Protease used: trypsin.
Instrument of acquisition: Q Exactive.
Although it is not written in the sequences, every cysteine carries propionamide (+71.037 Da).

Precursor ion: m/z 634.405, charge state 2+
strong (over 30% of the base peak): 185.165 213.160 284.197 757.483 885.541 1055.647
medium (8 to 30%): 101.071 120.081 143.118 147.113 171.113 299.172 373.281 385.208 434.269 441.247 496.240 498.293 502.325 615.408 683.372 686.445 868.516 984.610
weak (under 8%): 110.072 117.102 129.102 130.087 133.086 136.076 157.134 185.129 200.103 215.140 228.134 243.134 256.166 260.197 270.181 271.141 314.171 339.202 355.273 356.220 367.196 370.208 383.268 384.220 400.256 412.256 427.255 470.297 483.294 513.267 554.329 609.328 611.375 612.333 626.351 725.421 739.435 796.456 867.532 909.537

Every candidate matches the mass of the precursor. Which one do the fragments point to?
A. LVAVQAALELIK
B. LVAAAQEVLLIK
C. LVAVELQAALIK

A, i.e. LVAVQAALELIK. Matched b and y fragment ions: 13 for A, 9 for B and 9 for C.

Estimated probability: 0.99
Peak identities: Imm-Q at 101.071, y1-H2O at 129.102, y1-NH3 at 130.087, int VA-CO at 143.118, y1 at 147.113, int AL-CO at 157.134, int VA at 171.113, int AL at 185.129, a2 at 185.165, int QA at 200.103, b2 at 213.160, int LE-CO at 215.140, int VQ at 228.134, int LE at 243.134, int AAL at 256.166, y2 at 260.197, int VAV at 270.181, int QAA at 271.141, b3 at 284.197, int ALE at 314.171, y3-H2O at 355.273, int LEL at 356.220, y3 at 373.281, b4 at 383.268, int AALE at 385.208, int ALEL at 427.255, y8-H2O++ at 434.269, y4 at 502.325, y5 at 615.408, y6 at 686.445, y7 at 757.483, y8-H2O at 867.532, y8-NH3 at 868.516, y8 at 885.541, y9 at 984.610, y10 at 1055.647
Apparently also in the isolation window: NALAELIIDGIK [z=2] - b3 at 299.172, b4 at 370.208, b6 at 612.333, b7 at 725.421